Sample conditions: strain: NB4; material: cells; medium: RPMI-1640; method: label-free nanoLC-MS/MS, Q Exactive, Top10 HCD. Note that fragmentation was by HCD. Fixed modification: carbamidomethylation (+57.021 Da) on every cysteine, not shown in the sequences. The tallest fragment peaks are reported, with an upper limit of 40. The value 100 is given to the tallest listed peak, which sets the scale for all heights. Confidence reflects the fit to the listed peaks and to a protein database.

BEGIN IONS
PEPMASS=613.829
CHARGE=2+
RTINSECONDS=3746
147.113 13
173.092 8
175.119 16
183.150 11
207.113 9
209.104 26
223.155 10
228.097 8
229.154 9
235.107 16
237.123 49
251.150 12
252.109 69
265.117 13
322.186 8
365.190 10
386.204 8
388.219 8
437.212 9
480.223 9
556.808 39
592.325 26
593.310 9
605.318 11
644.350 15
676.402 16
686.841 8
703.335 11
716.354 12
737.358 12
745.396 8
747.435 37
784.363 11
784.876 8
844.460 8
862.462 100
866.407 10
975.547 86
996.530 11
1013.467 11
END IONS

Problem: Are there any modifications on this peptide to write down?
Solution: Yes, list carbamylation on the N-terminus.

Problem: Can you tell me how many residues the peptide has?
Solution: It contains 11 residues.

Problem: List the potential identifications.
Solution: (+43.01)-AHLDATTVLSR (almost certain)

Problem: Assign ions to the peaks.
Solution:
173.092	internal-AT
175.119	y(1)
223.155	internal-HL-CO
251.150	internal-HL
252.109	b(2)
365.190	b(3)
437.212	internal-HLDA
480.223	b(4)
556.808	y(10)++
605.318	precursor-NH3++
676.402	y(6)
747.435	y(7)
844.460	y(8)-H2O
862.462	y(8)
975.547	y(9)

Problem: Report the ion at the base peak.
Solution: What appears at m/z 862.462 is y(8), namely the last 8 residues (DATTVLSR), charge 1+.

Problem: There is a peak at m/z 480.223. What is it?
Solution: What appears at m/z 480.223 is b(4), namely the first 4 residues (AHLD), charge 1+.

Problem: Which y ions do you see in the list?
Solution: y1, y6, y7, y8, y9 and y10.

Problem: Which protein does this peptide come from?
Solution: ATP synthase F(1) complex subunit beta, mitochondrial (ATP5F1B, P06576), residues 377 to 387.